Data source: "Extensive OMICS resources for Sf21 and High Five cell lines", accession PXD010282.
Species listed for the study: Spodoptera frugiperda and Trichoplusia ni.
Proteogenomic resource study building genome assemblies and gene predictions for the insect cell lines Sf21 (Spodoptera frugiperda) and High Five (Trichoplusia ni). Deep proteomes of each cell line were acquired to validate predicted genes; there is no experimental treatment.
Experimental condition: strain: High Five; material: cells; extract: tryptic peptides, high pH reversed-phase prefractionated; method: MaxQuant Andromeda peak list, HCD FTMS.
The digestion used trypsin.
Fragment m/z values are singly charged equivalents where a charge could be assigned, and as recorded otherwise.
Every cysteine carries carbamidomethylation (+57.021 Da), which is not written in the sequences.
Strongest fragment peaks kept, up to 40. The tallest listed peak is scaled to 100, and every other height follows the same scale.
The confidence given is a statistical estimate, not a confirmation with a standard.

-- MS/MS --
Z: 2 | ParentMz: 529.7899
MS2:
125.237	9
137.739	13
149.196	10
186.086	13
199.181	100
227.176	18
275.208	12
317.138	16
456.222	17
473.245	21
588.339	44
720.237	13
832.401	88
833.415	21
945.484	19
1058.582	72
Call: LLEDTPDKK, probability 98%
Formula: C46H79N11O17 | Precursor mass error: -0.3 ppm | Bond coverage: 4 of 8 | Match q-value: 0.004 | Taxon: Trichoplusia ni | Neutral mass: 1057.565 Da | Order taken from the database: E3-D4, T5-D7
What each peak is: 275.21 = y2 | 588.34 = y5 | 832.40 = y7 | 945.48 = y8 | 473.25 = y8²⁺ | 227.18 = b2 | 199.18 = a2